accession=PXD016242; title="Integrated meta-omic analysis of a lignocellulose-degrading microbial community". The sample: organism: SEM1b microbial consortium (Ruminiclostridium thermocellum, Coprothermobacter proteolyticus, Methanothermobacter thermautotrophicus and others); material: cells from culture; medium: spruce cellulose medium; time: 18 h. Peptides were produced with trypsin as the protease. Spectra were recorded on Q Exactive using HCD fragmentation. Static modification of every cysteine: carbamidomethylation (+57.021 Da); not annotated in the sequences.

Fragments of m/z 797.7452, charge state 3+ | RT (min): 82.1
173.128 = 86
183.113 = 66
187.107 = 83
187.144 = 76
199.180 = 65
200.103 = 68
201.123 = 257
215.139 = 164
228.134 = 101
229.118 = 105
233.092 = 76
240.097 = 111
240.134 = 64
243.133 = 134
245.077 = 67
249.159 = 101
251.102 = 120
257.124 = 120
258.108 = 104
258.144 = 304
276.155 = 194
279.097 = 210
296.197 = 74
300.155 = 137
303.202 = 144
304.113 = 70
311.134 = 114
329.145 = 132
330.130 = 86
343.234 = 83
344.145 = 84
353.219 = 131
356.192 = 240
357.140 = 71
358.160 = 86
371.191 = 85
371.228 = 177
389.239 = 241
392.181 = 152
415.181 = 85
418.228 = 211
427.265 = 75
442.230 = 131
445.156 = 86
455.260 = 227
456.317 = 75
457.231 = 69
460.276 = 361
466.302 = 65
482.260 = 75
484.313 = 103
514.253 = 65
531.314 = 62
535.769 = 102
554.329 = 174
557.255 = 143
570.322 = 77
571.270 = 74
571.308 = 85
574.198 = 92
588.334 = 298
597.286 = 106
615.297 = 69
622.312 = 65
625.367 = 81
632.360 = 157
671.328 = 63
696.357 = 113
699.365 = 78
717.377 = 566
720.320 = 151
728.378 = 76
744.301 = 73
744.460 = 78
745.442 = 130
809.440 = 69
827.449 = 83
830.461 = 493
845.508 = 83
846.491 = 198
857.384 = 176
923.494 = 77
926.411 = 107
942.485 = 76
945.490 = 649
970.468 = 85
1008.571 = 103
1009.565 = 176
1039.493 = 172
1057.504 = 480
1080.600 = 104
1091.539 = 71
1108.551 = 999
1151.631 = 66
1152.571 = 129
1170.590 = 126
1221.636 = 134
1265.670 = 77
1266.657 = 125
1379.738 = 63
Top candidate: LSIGIEDVDDLIYDIEQALEK, probability 99%
Molecular formula: C106H171N23O39
Matched intensity: 63%
Bond coverage: 16 of 20
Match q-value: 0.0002
Protein: O-acetylhomoserine/O-acetylserine sulfhydrylase (Cthe_1842, A3DGI4)
Position in protein: 406-426
Residues whose order the peaks leave open: L1-S2, I3-G4, E6-D7, E20-K21
Fragment matches:
y9 1108.55
y8 945.49
y6 717.38
y7 830.46
b10 1057.50
y4 460.28
y2-18 258.14
y5 588.33
b2 201.12
y3 389.24
int. YD 279.10
y2 276.16
b4 371.23
int. IE-28 215.14
int. IYD 392.18
int. GIE 300.16
int. IE 243.13
y10 1221.64
int. EQA 329.15
b4-18 353.22
int. IEQA 442.23
b11-18 1152.57
b11 1170.59
int. YD-28 251.10
int. EQA-18 311.13
int. EQ-18 240.10
int. DL 229.12
int. EQ 258.11
b5 484.31
int. DVD 330.13
int. DVDD 445.16
int. IED 358.16
a2 173.13
y5-17 571.31
int. GIED 415.18
int. IEQ 371.19
int. EDV 344.15
b8 827.45
a4 343.23
y6-18 699.37
y5-18 570.32
b12-18 1265.67
b9 942.49
b7 728.38
a5 456.32
b3-18 296.20
int. IEDV 457.23
b8-18 809.44
int. QA 200.10
int. ED 245.08
b2-18 183.11
b5-18 466.30